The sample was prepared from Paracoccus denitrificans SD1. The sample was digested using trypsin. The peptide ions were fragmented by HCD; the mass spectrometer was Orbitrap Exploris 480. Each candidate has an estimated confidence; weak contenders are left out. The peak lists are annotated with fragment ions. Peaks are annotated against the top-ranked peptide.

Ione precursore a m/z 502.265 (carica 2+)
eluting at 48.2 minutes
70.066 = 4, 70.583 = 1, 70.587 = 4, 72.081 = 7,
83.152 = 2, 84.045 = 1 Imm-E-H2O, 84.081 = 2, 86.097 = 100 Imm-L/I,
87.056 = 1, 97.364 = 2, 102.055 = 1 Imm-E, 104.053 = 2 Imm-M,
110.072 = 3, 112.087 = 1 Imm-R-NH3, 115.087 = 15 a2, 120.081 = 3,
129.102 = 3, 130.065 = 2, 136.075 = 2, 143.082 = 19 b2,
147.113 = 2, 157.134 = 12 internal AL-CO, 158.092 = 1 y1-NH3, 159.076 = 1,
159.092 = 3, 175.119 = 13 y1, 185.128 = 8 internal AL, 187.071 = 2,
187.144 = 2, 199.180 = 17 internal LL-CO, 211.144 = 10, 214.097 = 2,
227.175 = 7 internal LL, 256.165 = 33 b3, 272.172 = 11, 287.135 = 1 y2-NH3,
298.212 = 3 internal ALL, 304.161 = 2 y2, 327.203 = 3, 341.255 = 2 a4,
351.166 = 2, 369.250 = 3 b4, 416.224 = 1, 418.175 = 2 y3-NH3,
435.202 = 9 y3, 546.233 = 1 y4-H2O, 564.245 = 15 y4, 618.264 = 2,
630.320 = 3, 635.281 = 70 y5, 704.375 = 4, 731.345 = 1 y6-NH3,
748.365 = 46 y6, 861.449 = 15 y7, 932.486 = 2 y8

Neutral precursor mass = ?
The m/z less the proton mass (1.00728), all multiplied by 2, is 1002.515 Da.

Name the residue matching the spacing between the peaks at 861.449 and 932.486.
The spacing comes out at 71.037. That corresponds to alanine (A), residue mass 71.037.

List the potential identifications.
AALLAEMER
Reliability: 0.99